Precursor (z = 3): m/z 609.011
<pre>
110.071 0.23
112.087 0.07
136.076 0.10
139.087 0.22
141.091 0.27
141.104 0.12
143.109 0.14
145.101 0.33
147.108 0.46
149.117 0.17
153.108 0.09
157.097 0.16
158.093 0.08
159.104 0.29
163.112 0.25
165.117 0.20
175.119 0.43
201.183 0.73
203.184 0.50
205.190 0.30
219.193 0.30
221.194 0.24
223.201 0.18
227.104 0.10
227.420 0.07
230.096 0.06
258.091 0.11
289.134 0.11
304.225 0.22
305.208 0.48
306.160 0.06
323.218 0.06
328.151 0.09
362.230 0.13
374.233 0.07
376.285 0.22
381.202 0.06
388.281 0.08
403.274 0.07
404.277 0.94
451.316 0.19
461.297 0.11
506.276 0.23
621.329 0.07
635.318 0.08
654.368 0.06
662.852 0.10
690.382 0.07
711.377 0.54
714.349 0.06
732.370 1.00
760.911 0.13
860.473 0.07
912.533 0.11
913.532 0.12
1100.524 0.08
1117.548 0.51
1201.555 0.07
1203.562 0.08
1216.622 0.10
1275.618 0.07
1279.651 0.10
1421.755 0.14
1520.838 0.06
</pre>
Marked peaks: [(732.370, "y6"), (404.277, "b1"), (711.377, "y9 2+"), (175.119, "y1"), (506.276, "y4"), (376.285, "a1"), (1421.755, "y9"), (289.134, "y2-NH3"), (662.852, "y8 2+"), (328.151, "internal PET"), (158.093, "y1-NH3"), (635.318, "y5"), (112.087, "imm(R-NH3)"), (306.160, "y2")]
Best match: [iTRAQ8plex]-VPC[Carbamidomethyl]K[iTRAQ8plex]PETVMR (confidence 0.99)
Formula: C65[13C]14H137N21[15N]2O21S2 | Theoretical neutral mass: 1824.0211 Da | Explained intensity: 32% | Bond coverage: 7 of 9 | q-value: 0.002 | Neutral mass: 1824.011 Da | Order taken from the database: C3-K4, T7-V8

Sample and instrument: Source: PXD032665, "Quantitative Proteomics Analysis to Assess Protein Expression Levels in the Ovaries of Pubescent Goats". The sample analysed here came from Capra hircus. Sample conditions: strain: Anhui white goat; material: ovary; itraq mix: prepubertal and pubertal ovaries. Digested with trypsin. Source instrument: Q Exactive HF.